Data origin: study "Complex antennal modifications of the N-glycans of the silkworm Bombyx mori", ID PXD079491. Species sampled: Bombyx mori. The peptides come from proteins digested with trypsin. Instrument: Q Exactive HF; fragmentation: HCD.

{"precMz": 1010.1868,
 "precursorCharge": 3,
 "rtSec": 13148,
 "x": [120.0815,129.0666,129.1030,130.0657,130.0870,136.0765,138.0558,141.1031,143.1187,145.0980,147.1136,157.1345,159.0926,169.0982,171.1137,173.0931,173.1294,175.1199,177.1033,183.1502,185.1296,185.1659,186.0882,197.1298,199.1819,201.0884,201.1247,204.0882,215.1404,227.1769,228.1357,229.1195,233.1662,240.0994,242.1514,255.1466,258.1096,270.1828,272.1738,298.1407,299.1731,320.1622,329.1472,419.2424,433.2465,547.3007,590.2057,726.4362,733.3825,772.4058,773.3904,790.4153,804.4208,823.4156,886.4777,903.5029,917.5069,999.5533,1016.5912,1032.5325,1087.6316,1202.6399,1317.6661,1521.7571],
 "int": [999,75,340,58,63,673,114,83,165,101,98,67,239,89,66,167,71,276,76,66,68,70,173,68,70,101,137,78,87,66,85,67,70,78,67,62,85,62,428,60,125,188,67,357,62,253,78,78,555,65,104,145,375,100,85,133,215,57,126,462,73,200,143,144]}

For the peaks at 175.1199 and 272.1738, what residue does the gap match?
Observed 97.0539, residue mass 97.0528, matched to proline (P).

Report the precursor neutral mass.
Neutral mass: 3027.539 Da; formula: (m/z − 1.00728) × 3.

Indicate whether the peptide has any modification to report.
No reportable modification.

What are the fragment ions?
120.0815 -> immonium F, 136.0765 -> immonium Y, 143.1187 -> internal GI-CO, 145.0980 -> a2, 157.1345 -> internal LA-CO, 159.0926 -> immonium W, 171.1137 -> internal GI, 173.0931 -> b2, 175.1199 -> y1, 185.1296 -> internal LA, 199.1819 -> internal LL-CO, 201.0884 -> internal AE, 201.1247 -> internal ID-CO, 227.1769 -> internal LL, 228.1357 -> internal IN, 229.1195 -> internal ID, 240.0994 -> internal EQ-H2O, 255.1466 -> y2-NH3, 258.1096 -> internal EQ, 270.1828 -> internal GVL, 272.1738 -> y2, 320.1622 -> b3, 329.1472 -> internal AEQ, 419.2424 -> y3, 433.2465 -> b4, 547.3007 -> y4, 733.3825 -> y5, 772.4058 -> b8-H2O, 773.3904 -> b8-NH3, 790.4153 -> b8, 804.4208 -> y6, 886.4777 -> b9-NH3, 903.5029 -> b9, 917.5069 -> y7, 999.5533 -> b10-NH3, 1016.5912 -> b10, 1032.5325 -> y8, 1202.6399 -> y10, 1317.6661 -> y11, 1521.7571 -> y13

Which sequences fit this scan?
TAFINSGVLLAEQYGFDGIDLAWQFPR, probability 99%